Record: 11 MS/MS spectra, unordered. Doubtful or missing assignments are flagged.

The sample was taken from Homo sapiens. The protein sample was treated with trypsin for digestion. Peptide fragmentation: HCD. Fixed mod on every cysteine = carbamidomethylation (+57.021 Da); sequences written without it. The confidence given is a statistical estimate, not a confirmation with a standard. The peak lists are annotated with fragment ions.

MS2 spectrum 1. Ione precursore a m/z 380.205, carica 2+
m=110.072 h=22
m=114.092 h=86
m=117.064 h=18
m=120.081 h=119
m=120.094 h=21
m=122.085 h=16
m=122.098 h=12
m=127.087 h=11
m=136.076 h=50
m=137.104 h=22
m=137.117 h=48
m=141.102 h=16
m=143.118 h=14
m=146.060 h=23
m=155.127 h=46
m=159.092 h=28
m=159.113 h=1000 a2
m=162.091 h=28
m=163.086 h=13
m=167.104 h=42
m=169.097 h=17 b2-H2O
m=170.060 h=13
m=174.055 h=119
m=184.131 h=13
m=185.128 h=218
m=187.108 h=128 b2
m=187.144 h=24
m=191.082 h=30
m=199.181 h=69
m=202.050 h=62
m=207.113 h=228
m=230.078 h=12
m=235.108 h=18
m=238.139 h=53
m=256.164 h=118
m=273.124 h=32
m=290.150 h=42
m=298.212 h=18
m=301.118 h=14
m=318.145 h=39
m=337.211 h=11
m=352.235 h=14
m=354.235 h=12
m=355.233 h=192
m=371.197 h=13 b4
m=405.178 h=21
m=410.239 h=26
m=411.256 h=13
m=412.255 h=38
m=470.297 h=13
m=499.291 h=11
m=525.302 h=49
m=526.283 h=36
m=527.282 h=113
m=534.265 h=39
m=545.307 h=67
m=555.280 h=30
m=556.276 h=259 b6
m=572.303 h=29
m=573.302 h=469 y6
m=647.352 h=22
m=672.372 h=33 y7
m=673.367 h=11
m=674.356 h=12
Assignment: SVSPANGK (0.80); else something unlisted (0.20)

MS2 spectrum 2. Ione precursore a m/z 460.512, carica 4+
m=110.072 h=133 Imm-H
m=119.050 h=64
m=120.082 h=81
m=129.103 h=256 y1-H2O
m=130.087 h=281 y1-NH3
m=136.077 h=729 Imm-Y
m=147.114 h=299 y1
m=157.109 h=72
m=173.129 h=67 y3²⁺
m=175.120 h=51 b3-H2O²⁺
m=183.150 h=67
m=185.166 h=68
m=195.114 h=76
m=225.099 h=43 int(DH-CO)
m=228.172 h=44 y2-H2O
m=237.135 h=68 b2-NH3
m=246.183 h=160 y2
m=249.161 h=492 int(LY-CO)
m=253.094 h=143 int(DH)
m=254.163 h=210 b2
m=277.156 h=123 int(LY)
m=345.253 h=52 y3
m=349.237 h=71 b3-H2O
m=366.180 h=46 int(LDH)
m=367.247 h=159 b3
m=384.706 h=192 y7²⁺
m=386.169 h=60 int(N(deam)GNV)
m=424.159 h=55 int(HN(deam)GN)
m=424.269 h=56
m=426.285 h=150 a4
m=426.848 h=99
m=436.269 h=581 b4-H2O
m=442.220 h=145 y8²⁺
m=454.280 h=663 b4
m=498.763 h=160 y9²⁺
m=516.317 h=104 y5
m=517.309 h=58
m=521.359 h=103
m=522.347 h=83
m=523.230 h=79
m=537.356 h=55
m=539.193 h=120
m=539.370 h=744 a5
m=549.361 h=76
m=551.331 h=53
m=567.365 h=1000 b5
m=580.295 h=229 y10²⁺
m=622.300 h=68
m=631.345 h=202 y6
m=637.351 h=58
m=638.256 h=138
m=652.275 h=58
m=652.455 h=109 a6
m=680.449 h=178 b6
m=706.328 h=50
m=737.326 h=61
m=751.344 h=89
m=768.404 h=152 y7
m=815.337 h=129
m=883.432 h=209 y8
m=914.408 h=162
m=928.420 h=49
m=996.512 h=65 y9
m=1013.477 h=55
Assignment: RPLSLLYLDHN(deam)GNVVK (0.95); else RPLSLLYLDHNGN(deam)VVK (0.05)
The fragments leave the site open.

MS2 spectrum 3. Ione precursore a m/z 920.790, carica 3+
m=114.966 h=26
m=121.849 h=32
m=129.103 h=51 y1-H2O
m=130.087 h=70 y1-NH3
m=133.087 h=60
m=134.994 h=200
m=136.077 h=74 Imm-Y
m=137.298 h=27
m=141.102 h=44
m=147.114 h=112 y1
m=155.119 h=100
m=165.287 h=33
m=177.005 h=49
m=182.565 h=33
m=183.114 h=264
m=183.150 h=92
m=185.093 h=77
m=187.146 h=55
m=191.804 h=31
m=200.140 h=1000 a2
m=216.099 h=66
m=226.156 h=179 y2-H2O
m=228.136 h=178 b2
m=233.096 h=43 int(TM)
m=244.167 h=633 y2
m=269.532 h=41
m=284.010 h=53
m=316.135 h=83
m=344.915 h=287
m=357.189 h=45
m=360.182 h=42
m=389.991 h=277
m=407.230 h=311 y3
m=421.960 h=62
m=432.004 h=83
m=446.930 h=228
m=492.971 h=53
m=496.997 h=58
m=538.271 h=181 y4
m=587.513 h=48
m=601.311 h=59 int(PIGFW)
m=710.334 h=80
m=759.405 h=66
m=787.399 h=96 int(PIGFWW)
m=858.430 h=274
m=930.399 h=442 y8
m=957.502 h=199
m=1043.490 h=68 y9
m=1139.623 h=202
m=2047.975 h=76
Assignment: NIPIGFWWAVVTMTTLGYGDMYPK (0.90)

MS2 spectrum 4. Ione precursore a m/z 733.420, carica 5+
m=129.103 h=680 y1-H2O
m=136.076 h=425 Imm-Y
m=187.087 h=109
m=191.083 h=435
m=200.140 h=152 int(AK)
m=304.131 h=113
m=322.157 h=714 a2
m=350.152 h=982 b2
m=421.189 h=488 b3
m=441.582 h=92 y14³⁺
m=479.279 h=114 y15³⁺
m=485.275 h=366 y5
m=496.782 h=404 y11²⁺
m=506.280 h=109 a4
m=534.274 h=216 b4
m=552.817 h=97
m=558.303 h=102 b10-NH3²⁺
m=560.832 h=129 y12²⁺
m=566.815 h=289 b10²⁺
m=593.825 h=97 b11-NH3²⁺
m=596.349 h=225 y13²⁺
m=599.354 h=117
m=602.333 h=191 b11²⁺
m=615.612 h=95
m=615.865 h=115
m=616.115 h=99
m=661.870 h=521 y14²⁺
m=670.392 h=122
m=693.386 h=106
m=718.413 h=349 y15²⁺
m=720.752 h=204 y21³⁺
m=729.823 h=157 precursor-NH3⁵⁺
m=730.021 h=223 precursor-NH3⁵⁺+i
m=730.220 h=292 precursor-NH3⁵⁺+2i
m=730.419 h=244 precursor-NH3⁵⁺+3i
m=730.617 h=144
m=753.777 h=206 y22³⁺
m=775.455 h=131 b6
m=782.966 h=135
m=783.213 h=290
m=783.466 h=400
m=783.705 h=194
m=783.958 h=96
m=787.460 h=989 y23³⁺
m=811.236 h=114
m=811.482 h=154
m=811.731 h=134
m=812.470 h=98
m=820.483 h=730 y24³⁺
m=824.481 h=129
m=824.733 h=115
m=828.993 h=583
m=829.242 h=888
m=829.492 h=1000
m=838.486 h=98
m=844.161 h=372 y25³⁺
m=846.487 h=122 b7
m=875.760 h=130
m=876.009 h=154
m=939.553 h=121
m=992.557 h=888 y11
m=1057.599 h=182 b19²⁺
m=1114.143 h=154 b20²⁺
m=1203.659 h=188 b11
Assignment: YWAIKLATNAAVTVLRVDQIIMAKPAGGPKPPSGK at M+1 (0.90)

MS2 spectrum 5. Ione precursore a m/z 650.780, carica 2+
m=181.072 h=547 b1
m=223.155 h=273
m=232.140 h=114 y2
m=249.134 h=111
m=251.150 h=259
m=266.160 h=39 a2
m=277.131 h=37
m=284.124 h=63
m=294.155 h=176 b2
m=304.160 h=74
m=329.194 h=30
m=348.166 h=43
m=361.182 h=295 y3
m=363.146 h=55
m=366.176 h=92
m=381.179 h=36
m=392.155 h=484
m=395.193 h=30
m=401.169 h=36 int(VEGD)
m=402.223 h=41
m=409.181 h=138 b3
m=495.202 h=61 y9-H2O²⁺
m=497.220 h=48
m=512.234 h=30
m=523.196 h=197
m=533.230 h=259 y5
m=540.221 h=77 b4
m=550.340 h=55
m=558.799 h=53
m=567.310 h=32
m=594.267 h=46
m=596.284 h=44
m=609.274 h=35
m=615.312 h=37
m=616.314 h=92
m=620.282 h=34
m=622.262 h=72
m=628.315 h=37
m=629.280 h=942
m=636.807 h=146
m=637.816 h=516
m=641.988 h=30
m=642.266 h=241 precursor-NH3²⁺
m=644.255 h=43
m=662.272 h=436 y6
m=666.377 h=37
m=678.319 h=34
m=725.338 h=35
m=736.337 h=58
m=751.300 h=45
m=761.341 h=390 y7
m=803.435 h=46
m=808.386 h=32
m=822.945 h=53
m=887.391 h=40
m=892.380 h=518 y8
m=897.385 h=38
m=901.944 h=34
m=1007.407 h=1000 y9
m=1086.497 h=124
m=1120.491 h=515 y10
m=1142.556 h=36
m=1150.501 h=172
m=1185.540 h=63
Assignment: (carb)-HIDMVEGDEGR (0.99)

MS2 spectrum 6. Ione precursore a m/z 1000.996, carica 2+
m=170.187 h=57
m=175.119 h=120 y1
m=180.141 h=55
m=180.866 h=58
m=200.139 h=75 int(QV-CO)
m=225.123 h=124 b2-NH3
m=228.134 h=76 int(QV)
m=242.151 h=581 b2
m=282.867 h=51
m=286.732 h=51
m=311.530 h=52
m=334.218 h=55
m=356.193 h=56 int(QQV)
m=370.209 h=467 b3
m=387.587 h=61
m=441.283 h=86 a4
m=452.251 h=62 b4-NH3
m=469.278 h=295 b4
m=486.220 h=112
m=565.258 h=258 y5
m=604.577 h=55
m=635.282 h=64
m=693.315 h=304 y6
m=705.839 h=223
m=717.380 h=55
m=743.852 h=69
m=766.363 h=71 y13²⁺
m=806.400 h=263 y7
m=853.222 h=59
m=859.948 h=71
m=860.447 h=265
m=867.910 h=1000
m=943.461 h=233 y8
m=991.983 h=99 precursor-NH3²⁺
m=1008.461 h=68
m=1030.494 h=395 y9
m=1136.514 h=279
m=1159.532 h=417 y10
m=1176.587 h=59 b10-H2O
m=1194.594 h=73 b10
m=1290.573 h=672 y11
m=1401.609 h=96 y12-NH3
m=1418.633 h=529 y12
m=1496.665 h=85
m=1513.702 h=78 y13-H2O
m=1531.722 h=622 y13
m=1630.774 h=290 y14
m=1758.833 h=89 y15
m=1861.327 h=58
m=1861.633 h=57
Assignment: LQQVLQMESHIQSTSDR at M+1 (0.90)

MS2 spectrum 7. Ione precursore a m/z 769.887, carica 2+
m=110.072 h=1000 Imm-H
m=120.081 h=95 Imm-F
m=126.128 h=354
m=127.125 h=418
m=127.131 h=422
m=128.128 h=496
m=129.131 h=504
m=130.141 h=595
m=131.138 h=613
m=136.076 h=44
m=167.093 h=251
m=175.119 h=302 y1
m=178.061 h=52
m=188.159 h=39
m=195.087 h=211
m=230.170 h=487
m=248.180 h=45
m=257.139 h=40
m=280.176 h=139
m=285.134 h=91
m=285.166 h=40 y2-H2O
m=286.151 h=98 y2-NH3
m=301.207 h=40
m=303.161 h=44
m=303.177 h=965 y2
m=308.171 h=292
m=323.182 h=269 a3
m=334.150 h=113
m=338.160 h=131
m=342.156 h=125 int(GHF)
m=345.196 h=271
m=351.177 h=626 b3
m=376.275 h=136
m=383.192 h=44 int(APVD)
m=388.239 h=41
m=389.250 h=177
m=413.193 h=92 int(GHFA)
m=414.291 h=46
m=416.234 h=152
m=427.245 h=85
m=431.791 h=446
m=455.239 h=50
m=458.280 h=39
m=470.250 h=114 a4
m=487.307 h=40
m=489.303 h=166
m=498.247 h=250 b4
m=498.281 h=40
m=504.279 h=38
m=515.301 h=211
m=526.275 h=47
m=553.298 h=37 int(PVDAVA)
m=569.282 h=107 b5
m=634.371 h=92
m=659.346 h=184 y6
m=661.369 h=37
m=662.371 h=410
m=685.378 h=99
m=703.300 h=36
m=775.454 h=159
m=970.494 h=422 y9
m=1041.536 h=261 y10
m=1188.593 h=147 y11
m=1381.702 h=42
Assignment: (carb)-LGHFAPVDAVADQR (0.90)

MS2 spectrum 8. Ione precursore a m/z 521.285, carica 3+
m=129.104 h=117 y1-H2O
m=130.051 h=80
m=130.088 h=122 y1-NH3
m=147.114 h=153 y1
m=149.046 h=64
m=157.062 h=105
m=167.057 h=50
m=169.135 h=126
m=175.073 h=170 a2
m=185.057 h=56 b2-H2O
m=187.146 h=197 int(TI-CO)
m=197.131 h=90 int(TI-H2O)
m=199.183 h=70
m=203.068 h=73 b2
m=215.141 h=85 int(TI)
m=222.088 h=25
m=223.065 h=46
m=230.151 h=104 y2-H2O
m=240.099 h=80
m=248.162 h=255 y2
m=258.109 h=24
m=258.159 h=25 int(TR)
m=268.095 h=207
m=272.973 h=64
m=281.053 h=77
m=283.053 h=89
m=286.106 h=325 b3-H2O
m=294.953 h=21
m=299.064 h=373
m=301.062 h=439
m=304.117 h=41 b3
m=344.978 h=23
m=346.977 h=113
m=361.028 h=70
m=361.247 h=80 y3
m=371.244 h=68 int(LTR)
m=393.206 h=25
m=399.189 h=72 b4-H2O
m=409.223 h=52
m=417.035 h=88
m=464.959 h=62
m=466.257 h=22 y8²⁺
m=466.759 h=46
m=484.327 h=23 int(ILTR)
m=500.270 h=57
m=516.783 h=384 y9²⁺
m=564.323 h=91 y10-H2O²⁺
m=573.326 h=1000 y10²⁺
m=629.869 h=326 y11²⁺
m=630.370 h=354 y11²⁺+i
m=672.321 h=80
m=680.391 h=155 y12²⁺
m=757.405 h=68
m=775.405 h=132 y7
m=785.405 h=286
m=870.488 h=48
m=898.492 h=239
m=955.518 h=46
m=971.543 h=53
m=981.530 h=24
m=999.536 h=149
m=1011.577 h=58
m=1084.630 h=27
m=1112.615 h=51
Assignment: N(deam)STILTRPGMEITK (0.99)

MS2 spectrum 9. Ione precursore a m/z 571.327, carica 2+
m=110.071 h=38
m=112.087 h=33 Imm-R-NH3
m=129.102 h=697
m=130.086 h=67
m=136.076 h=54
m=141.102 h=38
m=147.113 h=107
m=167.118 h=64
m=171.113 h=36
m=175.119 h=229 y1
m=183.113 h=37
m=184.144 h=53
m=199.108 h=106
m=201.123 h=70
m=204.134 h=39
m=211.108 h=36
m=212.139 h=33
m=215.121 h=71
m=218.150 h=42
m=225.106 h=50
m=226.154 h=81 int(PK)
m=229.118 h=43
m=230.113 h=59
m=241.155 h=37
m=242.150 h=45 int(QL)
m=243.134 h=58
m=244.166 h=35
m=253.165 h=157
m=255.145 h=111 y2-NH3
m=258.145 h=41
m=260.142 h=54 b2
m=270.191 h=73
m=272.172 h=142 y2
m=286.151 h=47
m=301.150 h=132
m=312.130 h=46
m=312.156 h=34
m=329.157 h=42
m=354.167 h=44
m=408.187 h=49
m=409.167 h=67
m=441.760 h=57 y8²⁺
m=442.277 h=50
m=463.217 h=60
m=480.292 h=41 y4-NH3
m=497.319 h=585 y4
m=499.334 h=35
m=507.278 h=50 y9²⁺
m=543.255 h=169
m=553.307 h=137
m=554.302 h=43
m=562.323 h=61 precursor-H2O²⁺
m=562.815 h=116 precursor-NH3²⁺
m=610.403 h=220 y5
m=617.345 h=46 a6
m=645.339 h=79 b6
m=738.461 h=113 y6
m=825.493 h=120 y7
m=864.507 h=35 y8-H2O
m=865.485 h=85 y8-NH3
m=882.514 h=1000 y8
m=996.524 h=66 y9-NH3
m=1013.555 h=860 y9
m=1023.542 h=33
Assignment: KMGSQLPKPR (0.99)

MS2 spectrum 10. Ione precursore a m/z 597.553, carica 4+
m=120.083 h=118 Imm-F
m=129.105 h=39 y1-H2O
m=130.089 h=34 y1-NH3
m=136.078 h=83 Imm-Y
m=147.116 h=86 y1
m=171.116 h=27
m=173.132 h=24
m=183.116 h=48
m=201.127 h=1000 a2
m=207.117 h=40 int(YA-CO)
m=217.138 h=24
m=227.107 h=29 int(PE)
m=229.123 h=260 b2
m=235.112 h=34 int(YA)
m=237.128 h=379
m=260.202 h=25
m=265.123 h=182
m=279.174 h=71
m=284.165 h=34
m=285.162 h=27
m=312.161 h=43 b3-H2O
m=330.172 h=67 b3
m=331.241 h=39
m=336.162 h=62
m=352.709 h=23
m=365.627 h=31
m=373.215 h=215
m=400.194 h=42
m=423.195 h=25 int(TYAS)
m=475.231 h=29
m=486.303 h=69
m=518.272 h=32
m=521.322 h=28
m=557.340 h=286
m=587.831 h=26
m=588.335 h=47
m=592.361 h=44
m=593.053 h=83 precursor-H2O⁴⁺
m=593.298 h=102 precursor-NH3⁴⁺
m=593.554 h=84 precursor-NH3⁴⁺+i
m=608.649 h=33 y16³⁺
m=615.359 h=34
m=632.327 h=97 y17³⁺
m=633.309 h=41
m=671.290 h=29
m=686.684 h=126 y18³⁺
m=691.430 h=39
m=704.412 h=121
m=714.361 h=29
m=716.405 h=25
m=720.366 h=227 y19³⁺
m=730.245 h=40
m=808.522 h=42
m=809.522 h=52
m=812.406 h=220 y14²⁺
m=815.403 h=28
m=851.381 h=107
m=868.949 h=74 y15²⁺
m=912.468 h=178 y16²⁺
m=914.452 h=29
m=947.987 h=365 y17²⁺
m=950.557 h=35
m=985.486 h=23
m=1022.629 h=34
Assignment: DLTYASLCFPEAIKARGMESK (0.90)

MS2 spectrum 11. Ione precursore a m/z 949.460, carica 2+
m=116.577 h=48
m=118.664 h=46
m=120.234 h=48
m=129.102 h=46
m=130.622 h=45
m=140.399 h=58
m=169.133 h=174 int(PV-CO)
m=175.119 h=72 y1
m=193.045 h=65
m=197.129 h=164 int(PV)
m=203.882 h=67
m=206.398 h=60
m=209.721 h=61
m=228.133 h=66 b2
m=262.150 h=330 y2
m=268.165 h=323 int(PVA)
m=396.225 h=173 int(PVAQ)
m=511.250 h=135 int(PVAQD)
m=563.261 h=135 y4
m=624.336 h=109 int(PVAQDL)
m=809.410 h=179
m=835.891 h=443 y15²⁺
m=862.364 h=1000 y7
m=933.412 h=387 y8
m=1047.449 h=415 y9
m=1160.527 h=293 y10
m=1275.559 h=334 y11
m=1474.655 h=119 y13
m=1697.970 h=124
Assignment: (carb)-AIPVAQDLNAPSDWDSR (0.99)